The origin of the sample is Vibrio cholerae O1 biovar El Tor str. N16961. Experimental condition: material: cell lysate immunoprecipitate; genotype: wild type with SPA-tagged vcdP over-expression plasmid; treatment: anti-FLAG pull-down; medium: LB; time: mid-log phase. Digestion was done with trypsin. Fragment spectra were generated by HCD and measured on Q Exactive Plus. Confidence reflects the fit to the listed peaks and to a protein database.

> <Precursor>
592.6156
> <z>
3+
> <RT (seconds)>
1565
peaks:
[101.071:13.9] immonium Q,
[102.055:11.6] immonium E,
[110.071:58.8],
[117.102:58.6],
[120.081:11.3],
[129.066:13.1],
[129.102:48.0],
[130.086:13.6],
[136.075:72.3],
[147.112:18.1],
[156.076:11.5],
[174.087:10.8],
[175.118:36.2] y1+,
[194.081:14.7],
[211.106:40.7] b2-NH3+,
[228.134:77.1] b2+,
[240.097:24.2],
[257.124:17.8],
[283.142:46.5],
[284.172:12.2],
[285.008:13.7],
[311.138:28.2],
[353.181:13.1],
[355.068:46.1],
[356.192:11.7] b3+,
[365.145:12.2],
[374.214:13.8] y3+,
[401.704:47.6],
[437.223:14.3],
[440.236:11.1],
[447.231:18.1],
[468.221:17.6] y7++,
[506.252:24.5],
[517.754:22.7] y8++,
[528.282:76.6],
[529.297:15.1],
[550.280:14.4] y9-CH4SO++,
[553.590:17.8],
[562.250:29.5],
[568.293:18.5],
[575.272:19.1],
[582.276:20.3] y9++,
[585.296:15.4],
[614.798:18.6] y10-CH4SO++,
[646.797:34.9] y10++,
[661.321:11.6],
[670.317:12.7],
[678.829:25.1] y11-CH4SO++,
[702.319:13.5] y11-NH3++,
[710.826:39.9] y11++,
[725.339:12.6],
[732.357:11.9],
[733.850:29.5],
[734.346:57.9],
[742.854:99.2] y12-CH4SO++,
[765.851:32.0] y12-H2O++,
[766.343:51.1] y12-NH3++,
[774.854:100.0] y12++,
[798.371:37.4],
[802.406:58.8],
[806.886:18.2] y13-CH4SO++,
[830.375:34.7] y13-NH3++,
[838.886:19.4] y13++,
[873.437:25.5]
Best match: VQQQEEVERM(ox)EAQR, near certain
PTMs: oxidation on M10; Molecular formula: C70H118N24O28S; Theoretical neutral mass: 1774.8268 Da; Precursor mass error: -1.0 ppm; Share of listed intensity explained: 41%; Backbone bonds with an ion: 9 of 13; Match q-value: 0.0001; Protein's organism: Vibrio cholerae; Measured neutral mass: 1774.825 Da; Order not shown by the fragments: E8-E11, A12-Q13